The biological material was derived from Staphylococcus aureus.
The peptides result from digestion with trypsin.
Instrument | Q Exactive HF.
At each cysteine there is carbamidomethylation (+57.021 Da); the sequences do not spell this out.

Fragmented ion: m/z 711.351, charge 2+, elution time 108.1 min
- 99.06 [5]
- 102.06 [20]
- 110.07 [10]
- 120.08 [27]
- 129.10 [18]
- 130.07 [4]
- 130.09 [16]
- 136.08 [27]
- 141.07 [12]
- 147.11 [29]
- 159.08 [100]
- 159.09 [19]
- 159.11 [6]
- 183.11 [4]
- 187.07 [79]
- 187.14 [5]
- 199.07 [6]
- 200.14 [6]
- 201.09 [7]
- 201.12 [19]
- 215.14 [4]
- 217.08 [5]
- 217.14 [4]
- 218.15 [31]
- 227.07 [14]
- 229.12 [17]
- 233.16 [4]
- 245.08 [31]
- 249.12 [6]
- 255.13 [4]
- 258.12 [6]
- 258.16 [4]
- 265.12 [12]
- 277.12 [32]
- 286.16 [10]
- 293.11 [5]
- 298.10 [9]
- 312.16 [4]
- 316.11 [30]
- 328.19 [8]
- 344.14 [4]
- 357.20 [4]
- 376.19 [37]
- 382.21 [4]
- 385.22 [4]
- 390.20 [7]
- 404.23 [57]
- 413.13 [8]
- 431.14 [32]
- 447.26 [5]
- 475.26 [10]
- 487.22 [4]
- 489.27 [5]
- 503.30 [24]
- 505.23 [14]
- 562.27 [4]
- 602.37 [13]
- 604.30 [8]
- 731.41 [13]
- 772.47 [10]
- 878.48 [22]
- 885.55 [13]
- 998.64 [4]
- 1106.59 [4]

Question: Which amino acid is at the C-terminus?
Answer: Lysine (K)

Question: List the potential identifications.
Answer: DAEDIFEVVWAK
Estimated confidence: 0.99

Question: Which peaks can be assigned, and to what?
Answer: Imm-E = 102.06, Imm-F = 120.08, y1-H2O = 129.10, y1-NH3 = 130.09, y1 = 147.11, a2 = 159.08, Imm-W = 159.09, b2 = 187.07, y2-H2O = 200.14, int(AE) = 201.09, y2-NH3 = 201.12, int(ED-CO) = 217.08, y2 = 218.15, int(ED-H2O) = 227.07, int(DI) = 229.12, int(ED) = 245.08, int(FE-CO) = 249.12, int(WA) = 258.12, int(VW-CO) = 258.16, int(FE) = 277.12, int(VW) = 286.16, b3-H2O = 298.10, b3 = 316.11, int(EVV) = 328.19, int(VWA) = 357.20, int(DIF) = 376.19, int(VVW) = 385.22, int(IFE) = 390.20, y3 = 404.23, b4-H2O = 413.13, b4 = 431.14, int(FEVV) = 475.26, int(IFEV) = 489.27, y4 = 503.30, int(EDIF) = 505.23, y5 = 602.37, y6 = 731.41, y7 = 878.48, y9 = 1106.59